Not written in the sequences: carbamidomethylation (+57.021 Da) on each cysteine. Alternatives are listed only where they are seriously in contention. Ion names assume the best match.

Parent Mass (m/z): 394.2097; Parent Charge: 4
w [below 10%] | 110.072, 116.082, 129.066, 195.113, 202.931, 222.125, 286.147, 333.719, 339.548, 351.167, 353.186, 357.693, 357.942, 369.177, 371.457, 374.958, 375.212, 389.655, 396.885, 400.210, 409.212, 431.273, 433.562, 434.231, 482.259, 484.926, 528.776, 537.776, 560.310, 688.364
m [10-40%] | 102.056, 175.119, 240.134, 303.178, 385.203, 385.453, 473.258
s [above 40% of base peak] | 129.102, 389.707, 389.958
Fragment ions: y1 +R (175.119), y2 +Q (303.178), y3 +K (431.273), y4 +E (560.310), y5 +Q (688.364), y6 2+ +E (409.212), y7 2+ +K (473.258), y8 2+ +E (537.776), y11 3+ +KEL (482.259), y2-NH3 (286.147), y6-H2O 2+ (400.210), y8-H2O 2+ (528.776), b2-H2O (240.134), b3-H2O (369.177), a1 (102.056), precursor-H2O 4+ (389.707), precursor-NH3 4+ (389.958)
Sequences that fit: {"EKELEKEQEKQR": "very strong, 99%"}
Modified residues: none | Monoisotopic mass: 1572.8107 Da | Mass error: -0.7 ppm | Bond coverage: 9 of 11 | Protein's organism: Homo sapiens | Residues the ladder does not order: K2-L4

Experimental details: The sample was obtained from Homo sapiens. The sample was digested using trypsin. The spectra were recorded with HCD fragmentation.